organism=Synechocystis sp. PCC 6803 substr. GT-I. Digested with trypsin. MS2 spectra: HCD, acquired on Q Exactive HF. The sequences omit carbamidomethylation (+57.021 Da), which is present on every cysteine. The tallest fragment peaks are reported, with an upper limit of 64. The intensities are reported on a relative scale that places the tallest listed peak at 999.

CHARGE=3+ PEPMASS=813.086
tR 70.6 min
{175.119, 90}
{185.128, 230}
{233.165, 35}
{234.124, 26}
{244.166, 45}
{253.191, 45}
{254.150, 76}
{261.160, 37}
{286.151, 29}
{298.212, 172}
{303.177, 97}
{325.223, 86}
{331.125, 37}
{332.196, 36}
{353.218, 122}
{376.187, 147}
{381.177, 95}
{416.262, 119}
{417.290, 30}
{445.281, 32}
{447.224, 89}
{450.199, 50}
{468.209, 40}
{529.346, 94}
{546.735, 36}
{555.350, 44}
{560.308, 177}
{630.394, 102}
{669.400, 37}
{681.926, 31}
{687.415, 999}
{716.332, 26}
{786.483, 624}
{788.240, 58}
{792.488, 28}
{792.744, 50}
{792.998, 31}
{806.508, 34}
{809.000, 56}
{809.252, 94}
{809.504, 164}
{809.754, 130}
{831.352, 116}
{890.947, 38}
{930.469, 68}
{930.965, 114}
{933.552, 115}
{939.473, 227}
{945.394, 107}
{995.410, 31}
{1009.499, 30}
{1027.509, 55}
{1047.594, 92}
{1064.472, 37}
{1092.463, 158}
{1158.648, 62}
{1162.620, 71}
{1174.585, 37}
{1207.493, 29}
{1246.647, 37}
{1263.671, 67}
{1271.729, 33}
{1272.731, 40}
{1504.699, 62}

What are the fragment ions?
[(175.119, "y1 +R"), (303.177, "y2 +Q"), (416.262, "y3 +I"), (529.346, "y4 +L"), (630.394, "y5 +T"), (687.415, "y6 +G"), (786.483, "y7 +V"), (933.552, "y8 +F"), (1047.594, "y9 +N"), (1162.620, "y10 +D"), (1263.671, "y11 +T"), (890.947, "y16++"), (939.473, "y17++ +P"), (185.128, "b2 +IA"), (298.212, "b3 +L"), (445.281, "b4 +F"), (560.308, "b5 +D"), (1027.509, "b10"), (1174.585, "b11 +F"), (1504.699, "b14 +TDN"), (286.151, "y2-NH3"), (669.400, "y6-H2O"), (1246.647, "y11-NH3"), (930.469, "y17-H2O++"), (930.965, "y17-NH3++"), (1009.499, "b10-H2O"), (233.165, "internal LF-CO"), (261.160, "internal LF"), (331.125, "internal TDN"), (332.196, "internal ALF"), (376.187, "internal LFD"), (381.177, "internal PPGE"), (447.224, "internal ALFD"), (468.209, "internal PPGES")]

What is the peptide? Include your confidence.
IALFDPPGESFTDNFVGTLIQR (prob. 99%)